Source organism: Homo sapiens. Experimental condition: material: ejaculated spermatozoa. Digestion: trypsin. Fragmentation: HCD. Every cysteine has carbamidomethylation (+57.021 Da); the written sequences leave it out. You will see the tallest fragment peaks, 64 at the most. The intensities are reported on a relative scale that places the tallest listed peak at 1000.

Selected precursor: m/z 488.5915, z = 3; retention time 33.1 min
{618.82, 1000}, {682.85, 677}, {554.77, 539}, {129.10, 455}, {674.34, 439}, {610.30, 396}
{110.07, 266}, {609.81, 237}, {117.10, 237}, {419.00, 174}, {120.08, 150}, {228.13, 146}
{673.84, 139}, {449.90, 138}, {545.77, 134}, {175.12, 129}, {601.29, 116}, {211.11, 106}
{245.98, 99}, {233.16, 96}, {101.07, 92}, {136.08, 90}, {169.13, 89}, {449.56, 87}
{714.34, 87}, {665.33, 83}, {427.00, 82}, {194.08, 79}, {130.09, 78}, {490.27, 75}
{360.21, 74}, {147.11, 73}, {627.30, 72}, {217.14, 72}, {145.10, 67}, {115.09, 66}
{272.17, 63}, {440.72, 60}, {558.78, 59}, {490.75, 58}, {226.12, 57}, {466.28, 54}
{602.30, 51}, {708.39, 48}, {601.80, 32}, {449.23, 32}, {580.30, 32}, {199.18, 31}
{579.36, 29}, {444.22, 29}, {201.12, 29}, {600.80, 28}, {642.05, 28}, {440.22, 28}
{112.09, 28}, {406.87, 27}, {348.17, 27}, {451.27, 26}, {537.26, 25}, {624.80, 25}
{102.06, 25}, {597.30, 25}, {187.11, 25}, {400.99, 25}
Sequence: VQQERDELYRK [confident, 99%]
Elemental formula: C62H102N20O21; Precursor error: -0.1 ppm; Intensity explained: 53%; Backbone bonds with an ion: 6 of 10; Protein's organism: Homo sapiens
Assignments: 147.11: y1, 466.28: y3, 579.36: y4, 490.27: y7++, 618.82: y9++, 682.85: y10++, 228.13: b2, 129.10: y1-H2O, 130.09: y1-NH3, 609.81: y9-H2O++, 610.30: y9-NH3++, 673.84: y10-H2O++, 674.34: y10-NH3++, 211.11: b2-NH3, 490.75: b8-H2O++, 101.07: imm Q, 102.06: imm E, 112.09: imm R-NH3, 136.08: imm Y